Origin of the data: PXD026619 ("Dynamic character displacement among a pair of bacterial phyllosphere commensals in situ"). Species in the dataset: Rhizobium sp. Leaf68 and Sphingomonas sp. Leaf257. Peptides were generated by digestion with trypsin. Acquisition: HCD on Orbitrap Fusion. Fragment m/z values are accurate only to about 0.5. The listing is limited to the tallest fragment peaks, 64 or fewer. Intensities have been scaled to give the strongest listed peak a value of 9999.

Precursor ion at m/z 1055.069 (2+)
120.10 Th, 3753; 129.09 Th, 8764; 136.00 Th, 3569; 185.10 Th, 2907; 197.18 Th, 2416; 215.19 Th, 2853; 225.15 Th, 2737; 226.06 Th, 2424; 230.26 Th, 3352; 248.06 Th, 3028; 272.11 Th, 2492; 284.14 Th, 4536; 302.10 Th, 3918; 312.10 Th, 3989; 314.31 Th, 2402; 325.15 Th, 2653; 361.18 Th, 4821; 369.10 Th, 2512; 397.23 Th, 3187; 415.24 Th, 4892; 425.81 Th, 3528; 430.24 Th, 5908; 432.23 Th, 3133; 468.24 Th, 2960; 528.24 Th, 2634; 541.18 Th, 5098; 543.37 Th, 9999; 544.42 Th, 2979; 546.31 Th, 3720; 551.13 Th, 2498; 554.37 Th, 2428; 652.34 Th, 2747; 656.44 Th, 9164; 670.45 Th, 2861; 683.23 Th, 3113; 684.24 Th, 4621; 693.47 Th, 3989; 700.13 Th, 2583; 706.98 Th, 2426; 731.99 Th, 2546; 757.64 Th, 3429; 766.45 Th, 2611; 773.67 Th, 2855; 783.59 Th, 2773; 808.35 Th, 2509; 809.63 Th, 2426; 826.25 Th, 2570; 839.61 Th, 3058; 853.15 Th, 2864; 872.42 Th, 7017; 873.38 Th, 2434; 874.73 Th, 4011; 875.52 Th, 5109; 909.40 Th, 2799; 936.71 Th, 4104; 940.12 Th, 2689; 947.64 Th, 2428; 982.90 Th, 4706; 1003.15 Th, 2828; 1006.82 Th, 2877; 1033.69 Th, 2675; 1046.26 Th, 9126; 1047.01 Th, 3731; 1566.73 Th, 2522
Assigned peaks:
y_2 +TK	248.06
y_3 +L	361.18
y_4 +A	432.23
y_5 +N	546.31
y_6 +F	693.47
y_15	1566.73
b_4	430.24
b_5 +L	543.37
b_6 +L	656.44
b_7 +T	757.64
b_8 +D	872.42
b_13^2	652.34
b_16^2 +LFN	839.61
y_1-H2O	129.09
y_4-NH3	415.24
y_5-H2O	528.24
p-H2O^2	1046.26
p-NH3^2	1047.01
imm. F	120.10
b_5 M+1	544.42
b_8 M+1	873.38
Shortlist:
  KMGLLLTDGSSAELFNALTK, firm, 99%
PTMs: none
Elemental formula: C93H157N23O30S
Calculated monoisotopic mass: 2108.1187 Da
Share of listed intensity explained: 43%
Bonds covered: 11 of 19
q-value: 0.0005